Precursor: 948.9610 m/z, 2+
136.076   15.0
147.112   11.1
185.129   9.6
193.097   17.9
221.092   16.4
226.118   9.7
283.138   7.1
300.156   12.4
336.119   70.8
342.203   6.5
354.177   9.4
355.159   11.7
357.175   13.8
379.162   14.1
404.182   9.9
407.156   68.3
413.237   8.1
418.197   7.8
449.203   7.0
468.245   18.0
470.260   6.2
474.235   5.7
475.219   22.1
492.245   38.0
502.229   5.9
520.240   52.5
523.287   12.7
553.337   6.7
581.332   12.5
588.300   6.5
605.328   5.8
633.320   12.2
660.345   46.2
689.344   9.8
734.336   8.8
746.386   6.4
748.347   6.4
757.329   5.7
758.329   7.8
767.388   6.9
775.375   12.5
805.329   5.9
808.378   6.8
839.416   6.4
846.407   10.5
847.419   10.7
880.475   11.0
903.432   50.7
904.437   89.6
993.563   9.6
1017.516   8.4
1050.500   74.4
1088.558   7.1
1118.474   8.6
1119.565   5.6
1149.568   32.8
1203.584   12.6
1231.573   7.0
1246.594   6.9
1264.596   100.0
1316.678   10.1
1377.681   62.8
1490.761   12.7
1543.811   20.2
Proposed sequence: GYDALIDVFGADHGGYVK (prob. 99%)
Monoisotopic mass: 1895.9054 Da | Mass error: +1.1 ppm | Intensity explained: 67% | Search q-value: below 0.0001 | Protein: Arginine--tRNA ligase (argS, A1B373) | Residues: 345-362 | Species: Paracoccus denitrificans | Precursor neutral mass: 1895.907 Da
Explained peaks:
147.112,y1
523.287,y5
660.345,y6
775.375,y7
846.407,y8
903.432,y9
1050.500,y10
1149.568,y11
1264.596,y12
1377.681,y13
689.344,y13++
1490.761,y14
221.092,b2
336.119,b3
407.156,b4
520.240,b5
633.320,b6
748.347,b7
847.419,b8
1246.594,y12-H2O
502.229,b5-H2O
193.097,a2
379.162,a4
492.245,a5
605.328,a6
185.129,int(AL)
300.156,int(DAL)
342.203,int(LID)
413.237,int(DALI)
136.076,immonium Y
Further peaks fit a co-eluting peptide: IPQELLDALPPAEAYEK (2+, m/z 949.00): b4 468.245, b5 581.332, b8 880.475, y8 904.437, b9 993.563, y10 1088.558, y11 1203.584, y12 1316.678

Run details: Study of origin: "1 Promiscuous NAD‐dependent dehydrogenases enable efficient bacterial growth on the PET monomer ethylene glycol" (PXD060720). The sample comes from Paracoccus denitrificans SD1. The sample: material: cells. Digested with trypsin. Mass spectrometer Orbitrap Exploris 480, fragmentation HCD.